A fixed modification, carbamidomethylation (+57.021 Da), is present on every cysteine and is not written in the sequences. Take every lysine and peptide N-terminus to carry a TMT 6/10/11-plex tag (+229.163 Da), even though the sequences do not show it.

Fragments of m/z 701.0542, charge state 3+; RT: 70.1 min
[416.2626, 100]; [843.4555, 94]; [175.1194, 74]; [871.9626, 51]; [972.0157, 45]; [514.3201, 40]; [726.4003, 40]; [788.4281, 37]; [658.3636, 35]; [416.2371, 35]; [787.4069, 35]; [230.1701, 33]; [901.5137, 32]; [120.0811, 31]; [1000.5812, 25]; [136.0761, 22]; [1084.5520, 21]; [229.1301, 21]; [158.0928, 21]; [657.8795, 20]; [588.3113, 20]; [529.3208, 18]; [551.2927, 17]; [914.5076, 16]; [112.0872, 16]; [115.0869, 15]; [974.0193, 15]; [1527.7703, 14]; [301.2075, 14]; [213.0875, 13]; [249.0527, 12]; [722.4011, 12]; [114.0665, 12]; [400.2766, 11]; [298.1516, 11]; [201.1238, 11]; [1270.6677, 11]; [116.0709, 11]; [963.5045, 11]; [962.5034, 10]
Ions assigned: 175.1194 y1 +R, 416.2626 y4 +GIA, 588.3113 y6 +GD, 788.4281 y8 +SI, 901.5137 y9 +L, 1000.5812 y10 +V, 657.8795 y13++ +TGR, 722.4011 y14++ +E, 301.2075 b1 +A, 416.2371 b2 +D, 529.3208 b3 +L, 658.3636 b4 +E, 787.4069 b5 +E, 551.2927 b8++ +TGR, 843.4555 b14++, 871.9626 b15++ +G, 158.0928 y1-NH3, 229.1301 y2-NH3, 1084.5520 b8-NH3, 201.1238 LS internal, 112.0872 imm. R-NH3, 230.1701 cleaved tag
Interpretation: ADLEETGRVLSIGDGIAR - firm, 99%
PTMs: only the fixed ones
Monoisotopic mass: 2100.1378 Da
Cleavages seen: 12 of 17
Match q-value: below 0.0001
Source protein: ATP synthase subunit alpha, mitochondrial (blw, P35381)
Residues: 65-82
Measured neutral mass: 2100.141 Da
Residues whose order the peaks leave open: T6-R8, S11-I12, G13-D14, I16-A17

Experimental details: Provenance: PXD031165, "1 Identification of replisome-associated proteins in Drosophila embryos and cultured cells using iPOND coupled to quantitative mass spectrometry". Derived from Drosophila melanogaster. Cleavage enzyme: trypsin. Ion dissociation was performed by HCD.